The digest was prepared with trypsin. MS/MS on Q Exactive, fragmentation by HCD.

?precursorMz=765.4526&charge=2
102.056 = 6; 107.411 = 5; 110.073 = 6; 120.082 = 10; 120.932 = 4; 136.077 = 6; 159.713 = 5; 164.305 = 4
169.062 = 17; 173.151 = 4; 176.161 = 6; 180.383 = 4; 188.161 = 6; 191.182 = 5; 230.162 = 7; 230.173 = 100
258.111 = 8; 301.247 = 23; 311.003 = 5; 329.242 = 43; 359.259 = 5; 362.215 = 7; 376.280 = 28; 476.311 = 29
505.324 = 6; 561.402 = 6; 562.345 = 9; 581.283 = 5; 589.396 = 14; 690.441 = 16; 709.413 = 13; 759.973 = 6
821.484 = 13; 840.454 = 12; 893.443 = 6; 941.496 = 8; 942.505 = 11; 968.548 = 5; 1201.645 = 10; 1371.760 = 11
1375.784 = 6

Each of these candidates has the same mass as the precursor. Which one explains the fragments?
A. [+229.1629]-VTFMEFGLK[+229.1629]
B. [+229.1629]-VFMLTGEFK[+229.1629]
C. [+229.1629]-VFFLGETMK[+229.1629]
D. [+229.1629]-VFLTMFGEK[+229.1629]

The answer is D. Number of matched b and y ions: 3 for A, 6 for B, 4 for C and 13 for D.

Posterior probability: 0.99
Interpreted peaks: 376.280 = y1, 505.324 = y2, 562.345 = y3, 709.413 = y4, 840.454 = y5, 941.496 = y6, 1201.645 = y8, 329.242 = b1, 476.311 = b2, 589.396 = b3, 690.441 = b4, 821.484 = b5, 968.548 = b6, 359.259 = y1-NH3, 301.247 = a1, 561.402 = a3, 102.056 = Imm-E, 120.082 = Imm-F, 230.173 = intact tag